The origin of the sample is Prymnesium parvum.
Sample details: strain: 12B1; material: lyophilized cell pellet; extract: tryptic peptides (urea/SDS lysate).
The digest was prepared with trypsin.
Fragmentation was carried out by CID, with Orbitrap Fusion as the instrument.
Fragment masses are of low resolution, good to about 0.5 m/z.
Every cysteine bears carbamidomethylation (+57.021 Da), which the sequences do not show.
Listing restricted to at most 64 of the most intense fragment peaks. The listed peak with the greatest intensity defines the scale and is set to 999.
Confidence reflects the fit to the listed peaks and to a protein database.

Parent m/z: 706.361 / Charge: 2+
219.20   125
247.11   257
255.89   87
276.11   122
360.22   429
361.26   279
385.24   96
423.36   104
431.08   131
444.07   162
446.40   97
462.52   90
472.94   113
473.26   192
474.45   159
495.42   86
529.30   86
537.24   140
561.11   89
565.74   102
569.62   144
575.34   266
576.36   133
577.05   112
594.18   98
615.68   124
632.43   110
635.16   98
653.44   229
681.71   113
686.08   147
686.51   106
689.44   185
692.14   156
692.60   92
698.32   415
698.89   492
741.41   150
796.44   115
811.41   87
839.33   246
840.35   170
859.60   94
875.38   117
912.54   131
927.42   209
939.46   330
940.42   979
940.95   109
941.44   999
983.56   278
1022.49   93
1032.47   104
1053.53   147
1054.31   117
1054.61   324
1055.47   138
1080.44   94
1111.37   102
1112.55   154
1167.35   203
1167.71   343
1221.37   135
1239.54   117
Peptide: VFLITDADNFTR
Certainty: very high
Modified residues: none | Chemical formula: C64H98N16O20 | Share of listed intensity explained: 20% | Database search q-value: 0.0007 | Order taken from the database: V1-F2, T5-D6, A7-D8, T11-R12
Ion assignments:
a2	219.20
b2	247.11
y2	276.11
b3	360.22
y3	423.36
b4	473.26
y4	537.24
b6	689.44
p-NH3^2	698.32
b8	875.38
y8	939.46